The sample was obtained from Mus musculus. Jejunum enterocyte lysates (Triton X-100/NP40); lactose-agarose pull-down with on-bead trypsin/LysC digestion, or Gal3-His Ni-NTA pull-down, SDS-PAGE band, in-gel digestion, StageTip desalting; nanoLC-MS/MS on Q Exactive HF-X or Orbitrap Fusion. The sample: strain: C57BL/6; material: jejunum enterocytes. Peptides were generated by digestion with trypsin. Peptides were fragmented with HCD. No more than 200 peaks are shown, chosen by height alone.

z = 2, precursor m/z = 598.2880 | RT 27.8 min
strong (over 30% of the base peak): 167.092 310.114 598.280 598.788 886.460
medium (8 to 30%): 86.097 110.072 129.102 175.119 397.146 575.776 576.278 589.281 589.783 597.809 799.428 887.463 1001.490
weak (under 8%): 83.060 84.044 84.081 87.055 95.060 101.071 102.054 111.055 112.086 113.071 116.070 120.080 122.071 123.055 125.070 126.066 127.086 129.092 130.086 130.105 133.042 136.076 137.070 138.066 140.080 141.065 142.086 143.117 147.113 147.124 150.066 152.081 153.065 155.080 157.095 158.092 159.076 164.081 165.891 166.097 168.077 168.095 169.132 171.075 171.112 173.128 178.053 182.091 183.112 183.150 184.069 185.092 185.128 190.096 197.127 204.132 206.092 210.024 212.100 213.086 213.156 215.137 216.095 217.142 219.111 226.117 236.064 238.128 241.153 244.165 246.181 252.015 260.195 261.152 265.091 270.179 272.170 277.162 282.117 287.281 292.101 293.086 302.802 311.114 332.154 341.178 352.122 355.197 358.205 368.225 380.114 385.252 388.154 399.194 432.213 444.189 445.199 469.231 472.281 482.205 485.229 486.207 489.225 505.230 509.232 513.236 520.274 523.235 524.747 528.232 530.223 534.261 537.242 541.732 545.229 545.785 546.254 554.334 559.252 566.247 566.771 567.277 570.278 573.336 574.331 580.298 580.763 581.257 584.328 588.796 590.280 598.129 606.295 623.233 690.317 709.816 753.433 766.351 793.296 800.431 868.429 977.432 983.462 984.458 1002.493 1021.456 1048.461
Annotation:
mz,ion
175.119,y1 +R
385.252,y3 +PI
573.336,y5 +TS
799.428,y7 +PE
886.460,y8 +S
1001.490,y9 +D
310.114,b3 +GHD
397.146,b4 +S
1021.456,b10
158.092,y1-NH3
368.225,y3-NH3
292.101,b3-H2O
167.092,a2
282.117,a3
589.281,prec-H2O^2
157.095,internal SP-CO
185.092,internal SP
84.044,E-H2O immonium
86.097,L/I immonium
102.054,E immonium
110.072,H immonium
112.086,R-NH3 immonium
168.095,a2 iso1
311.114,b3 iso1
589.783,prec-H2O^2 iso1
590.280,prec-H2O^2 iso2
800.431,y7 iso1
887.463,y8 iso1
1002.493,y9 iso1
Candidate: GHDSPETSPIR [confident, 99%]
PTMs: none
Chemical formula: C49H78N16O19
Precursor error: -1.2 ppm
Backbone bonds with an ion: 6 of 10
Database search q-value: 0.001
Protein's organism: Mus musculus
Neutral mass: 1194.561 Da
Specificity: one end was not made by the enzyme
Residues whose order the peaks leave open: G1-H2, P5-E6, T7-S8, P9-I10